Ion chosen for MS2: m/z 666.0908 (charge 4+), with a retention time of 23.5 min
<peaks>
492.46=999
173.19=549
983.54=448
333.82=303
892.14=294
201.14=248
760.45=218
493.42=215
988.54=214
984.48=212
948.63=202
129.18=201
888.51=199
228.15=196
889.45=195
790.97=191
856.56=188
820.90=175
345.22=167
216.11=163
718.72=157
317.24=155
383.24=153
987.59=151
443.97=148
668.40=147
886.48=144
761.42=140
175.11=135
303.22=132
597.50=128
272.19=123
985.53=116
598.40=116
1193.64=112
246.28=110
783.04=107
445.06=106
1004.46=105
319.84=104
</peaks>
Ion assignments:
y1 175.11
b3 345.22
b3^2 173.19
b5^2 303.22
b8 983.54
a3 317.24
b4 or b8^2 492.46
b8 isotope 984.48
Best candidate: EKSM(ox)LLHKQPLSNSMLNNYIER (prob. 70%); else EKSMLLHKQPLSNSM(ox)LNNYIER (prob. 15%)
The doubt is over which residue is modified.

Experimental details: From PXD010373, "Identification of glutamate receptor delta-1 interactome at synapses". Organism: Mus musculus. The sample: strain: Swiss; material: brain synaptic membrane fraction; time: postnatal day 15; extract: immunoprecipitation, on-bead tryptic digest. The digestion used trypsin. Which instrument and fragmentation? Orbitrap Fusion Lumos and HCD. MS2 resolution: low (0.5 m/z tolerance).